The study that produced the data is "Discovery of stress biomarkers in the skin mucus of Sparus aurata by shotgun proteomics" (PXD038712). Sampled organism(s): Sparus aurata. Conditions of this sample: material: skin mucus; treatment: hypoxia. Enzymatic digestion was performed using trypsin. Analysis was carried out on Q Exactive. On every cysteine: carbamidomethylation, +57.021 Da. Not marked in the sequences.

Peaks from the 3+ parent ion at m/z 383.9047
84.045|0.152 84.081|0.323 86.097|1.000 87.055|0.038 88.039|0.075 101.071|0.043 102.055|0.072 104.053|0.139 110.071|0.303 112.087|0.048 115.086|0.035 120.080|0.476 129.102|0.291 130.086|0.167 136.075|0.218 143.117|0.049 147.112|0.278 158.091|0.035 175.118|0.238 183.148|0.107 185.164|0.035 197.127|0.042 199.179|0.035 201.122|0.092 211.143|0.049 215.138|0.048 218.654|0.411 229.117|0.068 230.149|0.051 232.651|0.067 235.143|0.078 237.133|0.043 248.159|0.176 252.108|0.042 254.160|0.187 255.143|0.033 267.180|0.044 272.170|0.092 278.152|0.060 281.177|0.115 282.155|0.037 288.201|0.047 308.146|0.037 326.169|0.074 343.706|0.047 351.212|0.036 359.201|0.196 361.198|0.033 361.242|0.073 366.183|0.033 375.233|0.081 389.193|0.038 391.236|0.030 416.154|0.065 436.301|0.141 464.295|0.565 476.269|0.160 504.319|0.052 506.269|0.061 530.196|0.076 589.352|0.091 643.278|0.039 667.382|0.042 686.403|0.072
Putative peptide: PRPLPLDLTK [99%]
Modifications: none; Formula: C53H92N14O14; Theoretical neutral mass: 1148.6917 Da; Cleavages seen: 8 of 9; Protein: Trichohyalin-like (LOC115581325, A0A671U6P6); Location: 419-428; Taxon: Sparus aurata; Precursor neutral mass: 1148.692 Da
Identified fragments:
- imm L/I, 86.097
- b4, 464.295
- imm K-NH3, 84.081
- y1-H2O, 129.102
- y1, 147.112
- b2, 254.160
- y2, 248.159
- y1-NH3, 130.086
- y4, 476.269
- a4, 436.301
- b5 2+, 281.177
- internal-PL-CO, 183.148
- internal-LD-CO, 201.122
- b5-H2O 2+, 272.170
- y5, 589.352
- imm D, 88.039
- internal-PLD, 326.169
- y3, 361.242
- y6, 686.403
- internal-LD, 229.117
- b4 2+, 232.651
- y2-H2O, 230.149
- internal-PL, 211.143
- internal-LT, 215.138
- imm R-NH3, 112.087
- y6 2+, 343.706
- b2-NH3, 237.133
- internal-LT-H2O, 197.127
- b3, 351.212